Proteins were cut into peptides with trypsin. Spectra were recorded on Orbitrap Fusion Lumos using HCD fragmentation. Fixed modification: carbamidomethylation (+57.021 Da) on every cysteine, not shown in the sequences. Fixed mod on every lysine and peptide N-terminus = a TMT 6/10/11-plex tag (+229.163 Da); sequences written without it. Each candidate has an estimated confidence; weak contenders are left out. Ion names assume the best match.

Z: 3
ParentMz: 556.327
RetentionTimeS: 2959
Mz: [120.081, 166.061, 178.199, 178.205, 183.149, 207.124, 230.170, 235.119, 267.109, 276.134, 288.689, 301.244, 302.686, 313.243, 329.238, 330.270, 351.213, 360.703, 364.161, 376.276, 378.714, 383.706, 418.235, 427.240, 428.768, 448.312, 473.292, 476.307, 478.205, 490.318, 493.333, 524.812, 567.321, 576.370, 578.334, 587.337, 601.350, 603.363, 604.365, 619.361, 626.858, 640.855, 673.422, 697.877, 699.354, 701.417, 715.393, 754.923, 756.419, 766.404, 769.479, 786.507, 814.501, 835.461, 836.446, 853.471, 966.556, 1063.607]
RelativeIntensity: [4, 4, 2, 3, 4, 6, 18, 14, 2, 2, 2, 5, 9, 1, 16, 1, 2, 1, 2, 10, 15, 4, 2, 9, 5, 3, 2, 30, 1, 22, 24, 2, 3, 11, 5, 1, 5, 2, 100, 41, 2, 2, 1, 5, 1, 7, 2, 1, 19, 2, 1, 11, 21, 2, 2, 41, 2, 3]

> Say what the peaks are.
376.276: y1 +K, 490.318: y2 +N, 619.361: y3 +E, 756.419: y4 +H, 378.714: y4++, 853.471: y5 +P, 427.240: y5++, 966.556: y6 +L, 1063.607: y7 +P, 329.238: b1 +V, 476.307: b2 +F, 604.365: b3 +Q, 701.417: b4 +P, 814.501: b5 +L, 524.812: b7++ +PH, 473.292: y2-NH3, 601.350: y3-H2O, 835.461: y5-H2O, 836.446: y5-NH3, 418.235: y5-H2O++, 587.337: b3-NH3, 301.244: a1, 448.312: a2, 576.370: a3, 673.422: a4, 786.507: a5, 207.124: internal-PH-CO, 235.119: internal-PH, 267.109: internal-HE, 276.134: internal-FQ, 364.161: internal-PHE, 478.205: internal-PHEN, 120.081: imm(F), 230.170: cleaved tag

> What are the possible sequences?
* VFQPLPHENK (0.99)